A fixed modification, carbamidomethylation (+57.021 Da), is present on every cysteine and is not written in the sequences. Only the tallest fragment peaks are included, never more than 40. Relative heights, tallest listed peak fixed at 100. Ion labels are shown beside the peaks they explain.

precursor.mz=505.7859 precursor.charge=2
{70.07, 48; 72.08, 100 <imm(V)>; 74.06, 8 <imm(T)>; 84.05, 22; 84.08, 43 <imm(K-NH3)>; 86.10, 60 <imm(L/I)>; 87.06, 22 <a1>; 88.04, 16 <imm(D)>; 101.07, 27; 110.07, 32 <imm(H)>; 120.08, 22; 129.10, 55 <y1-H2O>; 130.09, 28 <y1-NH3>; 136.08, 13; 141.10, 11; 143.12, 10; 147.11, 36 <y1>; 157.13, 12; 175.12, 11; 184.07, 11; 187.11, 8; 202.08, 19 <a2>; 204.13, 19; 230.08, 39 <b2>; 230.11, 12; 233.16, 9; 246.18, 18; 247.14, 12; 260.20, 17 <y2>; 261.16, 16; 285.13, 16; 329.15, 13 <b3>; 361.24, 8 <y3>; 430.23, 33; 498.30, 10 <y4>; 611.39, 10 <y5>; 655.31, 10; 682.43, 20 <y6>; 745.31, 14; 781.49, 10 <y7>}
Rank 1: NDVAIHTLK - 99%
Mods: none
Molecular formula: C44H75N13O14
Precursor error: +1.6 ppm
Share of listed intensity explained: 61%
Bonds covered: 7 of 8
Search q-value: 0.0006
Protein's organism: Mus musculus
Observed mass: 1009.557 Da
Residues the ladder does not order: N1-D2

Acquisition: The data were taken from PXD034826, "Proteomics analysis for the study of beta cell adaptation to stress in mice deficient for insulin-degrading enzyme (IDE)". The sample was taken from Mus musculus. Sample details: strain: NOD; material: pancreatic islets. Protease for the digest: trypsin. The instrument was timsTOF. The peak lists were processed by MaxQuant, which moves fragments of known charge to their 1+ m/z.